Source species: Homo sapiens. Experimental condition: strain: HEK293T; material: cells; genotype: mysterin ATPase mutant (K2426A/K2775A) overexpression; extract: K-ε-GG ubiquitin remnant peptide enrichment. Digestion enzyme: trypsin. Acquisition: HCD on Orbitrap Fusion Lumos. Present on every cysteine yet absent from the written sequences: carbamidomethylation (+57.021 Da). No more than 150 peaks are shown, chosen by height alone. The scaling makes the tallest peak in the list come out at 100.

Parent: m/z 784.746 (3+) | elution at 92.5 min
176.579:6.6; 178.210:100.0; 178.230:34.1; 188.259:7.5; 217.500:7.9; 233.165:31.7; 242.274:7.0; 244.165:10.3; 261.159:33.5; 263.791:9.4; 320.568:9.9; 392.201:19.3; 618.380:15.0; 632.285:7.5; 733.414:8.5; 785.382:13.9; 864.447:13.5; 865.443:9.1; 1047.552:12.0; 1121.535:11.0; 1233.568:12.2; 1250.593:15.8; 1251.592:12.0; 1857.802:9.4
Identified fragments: 233.165 (a(2)+); 261.159 (b(2)+); 392.201 (b(3)+); 618.380 (b(5)+); 733.414 (y(7)+); 864.447 (y(8)+); 865.443 (y(8)+ isotope); 1121.535 (y(10)+); 1233.568 (y(11)-NH3+); 1250.593 (y(11)+); 1251.592 (y(11)+ isotope)
Suggested sequence: LFMLLLEK(+114.04)EEQMDGTVTLK
Posterior probability: 90%
Share of listed intensity explained: 44%
Bond coverage: 7 of 18
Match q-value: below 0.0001
Source protein: DNA damage-binding protein 1 (DDB1, Q16531)
Taxon: Homo sapiens
Neutral mass: 2351.216 Da